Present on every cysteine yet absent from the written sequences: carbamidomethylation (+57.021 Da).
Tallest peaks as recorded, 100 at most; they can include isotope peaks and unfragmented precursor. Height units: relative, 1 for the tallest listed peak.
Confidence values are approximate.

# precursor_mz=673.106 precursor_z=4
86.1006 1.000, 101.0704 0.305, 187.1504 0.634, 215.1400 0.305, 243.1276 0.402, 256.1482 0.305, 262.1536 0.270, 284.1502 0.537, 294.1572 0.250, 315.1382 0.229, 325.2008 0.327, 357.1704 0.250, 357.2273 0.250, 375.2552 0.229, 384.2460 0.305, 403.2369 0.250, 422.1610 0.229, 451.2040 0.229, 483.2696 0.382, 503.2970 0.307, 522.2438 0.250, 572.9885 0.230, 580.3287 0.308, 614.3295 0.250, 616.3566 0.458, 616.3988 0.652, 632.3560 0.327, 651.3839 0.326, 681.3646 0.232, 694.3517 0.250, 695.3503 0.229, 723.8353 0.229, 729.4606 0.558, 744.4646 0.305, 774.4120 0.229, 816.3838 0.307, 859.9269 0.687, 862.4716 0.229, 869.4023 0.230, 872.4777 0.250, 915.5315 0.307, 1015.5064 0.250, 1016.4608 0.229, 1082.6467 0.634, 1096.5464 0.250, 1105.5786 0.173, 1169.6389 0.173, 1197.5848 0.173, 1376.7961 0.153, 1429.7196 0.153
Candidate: TIPWFVSDTTIHDFNWLIEQVK
Chance of being right: 60%
Observed mass: 2688.395 Da
Peaks accounted for:
| m/z | ion |
|---|---|
| 101.0704 | imm. Q |
| 215.1400 | b2 |
| 616.3566 | y5 |
| 729.4606 | y6 |
| 915.5315 | y7 |
| 1096.5464 | y18(2+) |

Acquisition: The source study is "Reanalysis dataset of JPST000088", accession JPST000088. The biological source of the sample is Homo sapiens. Raw data were re-searched with three search engines and a combined score under target-decoy FDR control. Runs are repeated analyses of the same fibroblast line, with no experimental groups. The proteins underwent trypsin digestion. Measurements were performed with TripleTOF 5600 as the instrument.